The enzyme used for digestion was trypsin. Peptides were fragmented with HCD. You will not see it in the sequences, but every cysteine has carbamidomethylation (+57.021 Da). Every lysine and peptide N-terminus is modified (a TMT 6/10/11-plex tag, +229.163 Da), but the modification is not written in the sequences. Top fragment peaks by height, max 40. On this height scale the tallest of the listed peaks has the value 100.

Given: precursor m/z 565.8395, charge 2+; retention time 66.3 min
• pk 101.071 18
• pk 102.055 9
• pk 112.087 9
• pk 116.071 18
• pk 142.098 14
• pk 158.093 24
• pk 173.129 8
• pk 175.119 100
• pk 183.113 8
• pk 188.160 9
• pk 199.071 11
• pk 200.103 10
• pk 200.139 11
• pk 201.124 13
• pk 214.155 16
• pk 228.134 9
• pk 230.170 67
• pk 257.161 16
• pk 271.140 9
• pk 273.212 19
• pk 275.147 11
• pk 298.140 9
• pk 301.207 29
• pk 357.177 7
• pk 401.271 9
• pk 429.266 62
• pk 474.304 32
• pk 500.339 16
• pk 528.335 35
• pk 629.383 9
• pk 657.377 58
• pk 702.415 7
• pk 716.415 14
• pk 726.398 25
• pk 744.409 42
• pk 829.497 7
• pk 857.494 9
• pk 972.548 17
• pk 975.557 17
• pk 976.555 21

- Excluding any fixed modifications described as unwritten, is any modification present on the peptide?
  Nope.

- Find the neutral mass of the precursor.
  It comes to 1129.664 Da, via (m/z − 1.00728) × 2.

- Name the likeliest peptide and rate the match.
  AQVESLVR
Posterior probability: 0.99

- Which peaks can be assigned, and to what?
  - 175.119: y1
- 474.304: y4
- 702.415: y6
- 301.207: b1
- 429.266: b2
- 528.335: b3
- 657.377: b4
- 744.409: b5
- 857.494: b6
- 158.093: y1-NH3
- 257.161: y2-NH3
- 726.398: b5-H2O
- 273.212: a1
- 401.271: a2
- 500.339: a3
- 629.383: a4
- 716.415: a5
- 829.497: a6
- 173.129: int SL-CO
- 183.113: int SL-H2O
- 200.139: int QV-CO
- 201.124: int SL
- 228.134: int QV
- 357.177: int QVE
- 101.071: imm(Q)
- 102.055: imm(E)
- 112.087: imm(R-NH3)
- 230.170: cleaved tag

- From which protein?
  DNA replication complex GINS protein PSF1 (Psf1, Q9W0I7), residues 187 to 194 (other genes whose proteins hold it: 1).

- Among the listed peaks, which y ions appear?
  y1, y4 and y6.